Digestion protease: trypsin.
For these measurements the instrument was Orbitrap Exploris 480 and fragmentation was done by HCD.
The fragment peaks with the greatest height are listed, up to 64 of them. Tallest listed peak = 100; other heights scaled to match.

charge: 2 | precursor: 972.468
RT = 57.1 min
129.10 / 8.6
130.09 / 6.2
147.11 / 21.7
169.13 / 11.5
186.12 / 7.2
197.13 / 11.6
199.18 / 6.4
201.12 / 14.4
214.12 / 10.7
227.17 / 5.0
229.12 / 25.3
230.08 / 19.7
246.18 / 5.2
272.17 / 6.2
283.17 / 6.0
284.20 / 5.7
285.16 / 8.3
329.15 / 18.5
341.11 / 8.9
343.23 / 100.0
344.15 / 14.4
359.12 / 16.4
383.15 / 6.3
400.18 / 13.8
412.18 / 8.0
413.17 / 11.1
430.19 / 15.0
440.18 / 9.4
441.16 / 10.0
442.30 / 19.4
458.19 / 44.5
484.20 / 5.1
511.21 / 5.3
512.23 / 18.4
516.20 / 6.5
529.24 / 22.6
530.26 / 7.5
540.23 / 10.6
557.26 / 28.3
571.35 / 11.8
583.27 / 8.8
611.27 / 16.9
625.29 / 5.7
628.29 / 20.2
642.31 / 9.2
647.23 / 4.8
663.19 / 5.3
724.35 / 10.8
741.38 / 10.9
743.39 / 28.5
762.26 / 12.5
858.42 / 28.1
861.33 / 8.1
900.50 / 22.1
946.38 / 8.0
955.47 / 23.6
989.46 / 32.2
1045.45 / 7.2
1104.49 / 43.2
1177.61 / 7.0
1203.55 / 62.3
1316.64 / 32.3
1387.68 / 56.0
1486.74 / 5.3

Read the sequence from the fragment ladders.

At charge 2+, a precursor m/z of 972.468 gives a neutral mass of 1942.921 Da.

The y-ion series, read from the C-terminus, with a start of 19.018 (water plus a proton):
y1 147.11: +128.09 = K
y2 246.18: +99.07 = V
y3 343.23: +97.05 = P
y4 442.30: +99.07 = V
y5 571.35: +129.05 = E
y7 743.39: +172.04 = possibly D + G (order not shown)
y8 858.42: +115.03 = maybe D
y9 989.46: +131.04 = M
y10 1104.49: +115.03 = D
y11 1203.55: +99.06 = V
y12 1316.64: +113.09 = L/I
y13 1387.68: +71.04 = A
y14 1486.74: +99.06 = V
From the end of the y ladder to the whole peptide (MH+): 457.19 = an open gap

b fragments, read from the N-terminus, starting with one proton (1.007):
b2 229.12: +228.11 = possibly D + L/I, or E + V, or M + P (order not shown)
b3 344.15: +115.03 = D
b4 458.19: +114.04 = N
b5 557.26: +99.07 = V
b6 628.29: +71.03 = A
b7 741.38: +113.09 = L/I
b9 955.47: +214.09 = possibly D + V (order not shown)

Sequence with mass gaps: [228.11]DNVALVDM[115.03][172.04]EVPVK. Each L may be isoleucine.

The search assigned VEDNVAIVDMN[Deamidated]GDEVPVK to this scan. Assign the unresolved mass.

Gap 228.11 -> VE (228.111)
Gap 115.03 -> N[Deamidated] (115.027)
Gap 172.04 -> GD (172.048)
Whole peptide: calculated 1942.919 Da, measured 1942.921.

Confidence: 99%
Ion assignments:
129.10,y1-H2O
130.09,y1-NH3
147.11,y1
169.13,internal VP-CO
186.12,internal NV-CO
197.13,internal VP
201.12,a2
214.12,internal NV
229.12,b2
230.08,internal DN
246.18,y2
284.20,internal VAI
285.16,internal NVA
329.15,internal DNV
341.11,internal EDN-H2O
343.23,y3
344.15,b3
359.12,internal EDN
400.18,internal DNVA
430.19,a4
440.18,b4-H2O
441.16,b4-NH3
442.30,y4
458.19,b4
540.23,b5-NH3
557.26,b5
571.35,y5
611.27,b6-NH3
628.29,b6
724.35,b7-NH3
741.38,b7
743.39,y7
858.42,y8
955.47,b9
989.46,y9
1104.49,y10
1203.55,y11
1316.64,y12
1387.68,y13
1486.74,y14